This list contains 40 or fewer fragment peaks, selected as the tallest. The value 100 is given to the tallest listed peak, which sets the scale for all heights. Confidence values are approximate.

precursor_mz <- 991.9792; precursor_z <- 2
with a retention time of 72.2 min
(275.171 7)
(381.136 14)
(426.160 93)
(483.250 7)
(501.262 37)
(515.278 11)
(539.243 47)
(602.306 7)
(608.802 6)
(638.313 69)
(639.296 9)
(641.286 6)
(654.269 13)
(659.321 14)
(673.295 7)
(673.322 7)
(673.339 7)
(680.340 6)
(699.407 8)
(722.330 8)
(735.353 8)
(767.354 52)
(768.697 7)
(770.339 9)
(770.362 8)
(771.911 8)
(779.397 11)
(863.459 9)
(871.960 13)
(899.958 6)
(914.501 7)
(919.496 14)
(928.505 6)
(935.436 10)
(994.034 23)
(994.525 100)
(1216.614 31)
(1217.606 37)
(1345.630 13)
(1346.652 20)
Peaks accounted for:
| m/z | ion |
|---|---|
| 275.171 | y2 |
| 426.160 | b3 |
| 483.250 | y4-H2O |
| 501.262 | y4 |
| 539.243 | b4 |
| 602.306 | y5 |
| 608.802 | y11 2+ |
| 638.313 | b5 |
| 659.321 | y6 |
| 673.339 | y12 2+ |
| 767.354 | b6 |
| 770.362 | y7-H2O |
| 779.397 | y14 2+ |
| 935.436 | y8 |
| 1216.614 | y11 |
| 1345.630 | y12 |
Best match: DFYIVEPLAFEGTPEQK
ID confidence: 0.99
Could also be: none
PTMs: none; Molecular formula: C93H135N19O29; Calculated monoisotopic mass: 1981.9673 Da; Precursor error: -11.8 ppm; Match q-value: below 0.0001; Neutral mass: 1981.944 Da

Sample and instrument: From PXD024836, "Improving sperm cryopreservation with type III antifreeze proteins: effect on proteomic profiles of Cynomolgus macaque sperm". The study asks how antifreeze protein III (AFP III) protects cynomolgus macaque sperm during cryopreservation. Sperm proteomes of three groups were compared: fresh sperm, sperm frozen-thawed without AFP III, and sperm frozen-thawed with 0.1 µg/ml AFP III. Experimental condition: organism: Macaca fascicularis; material: sperm. Peptides were produced with trypsin as the protease. The experiment used timsTOF Pro as its mass spectrometer.